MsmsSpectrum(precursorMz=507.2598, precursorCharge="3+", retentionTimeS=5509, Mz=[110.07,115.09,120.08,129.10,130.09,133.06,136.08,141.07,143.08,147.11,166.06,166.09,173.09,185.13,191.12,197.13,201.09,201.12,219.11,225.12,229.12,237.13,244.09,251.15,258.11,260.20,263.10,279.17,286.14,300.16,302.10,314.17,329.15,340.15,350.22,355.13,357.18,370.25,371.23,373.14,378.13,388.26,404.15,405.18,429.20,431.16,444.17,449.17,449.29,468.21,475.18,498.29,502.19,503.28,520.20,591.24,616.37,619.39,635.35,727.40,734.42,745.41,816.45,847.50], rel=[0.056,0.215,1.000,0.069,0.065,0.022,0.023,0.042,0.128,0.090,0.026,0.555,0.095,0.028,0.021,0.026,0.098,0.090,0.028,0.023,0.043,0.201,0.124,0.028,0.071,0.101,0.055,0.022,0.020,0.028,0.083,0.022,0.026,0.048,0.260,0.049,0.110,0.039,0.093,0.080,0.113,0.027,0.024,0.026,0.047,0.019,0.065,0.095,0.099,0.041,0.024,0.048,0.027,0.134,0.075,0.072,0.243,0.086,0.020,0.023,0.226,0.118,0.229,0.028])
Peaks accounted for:
120.08	imm(F)
616.37	y5+
816.45	y7+
115.09	a2+
503.28	y4+
143.08	b2+
244.09	internal-DQ
745.41	y6+
378.13	internal-FDD
357.18	internal-LDQ
260.20	y2+
201.09	internal-AE
173.09	internal-AE-CO
449.17	internal-AFDD
371.23	y3-NH3+
201.12	internal-LD-CO
147.11	y1+
302.10	internal-DDA
520.20	b5+
591.24	b6+
129.10	y1-H2O+
130.09	y1-NH3+
263.10	internal-FD
429.20	internal-AELD
229.12	internal-LD
370.25	y3-H2O+
300.16	internal-DAI
219.11	internal-AF
185.13	internal-AI
388.26	y3+
502.19	b5-H2O+
405.18	b4+
727.40	y6-H2O+
314.17	internal-IAE
191.12	internal-AF-CO
ID: AAFDDAIAELDQLK [confident, 99%]
Molecular formula: C67H106N16O24
Monoisotopic mass: 1518.7566 Da
Intensity explained: 63%
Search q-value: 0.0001
Neutral mass: 1518.758 Da

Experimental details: Enzyme: trypsin. Instrument = Q Exactive.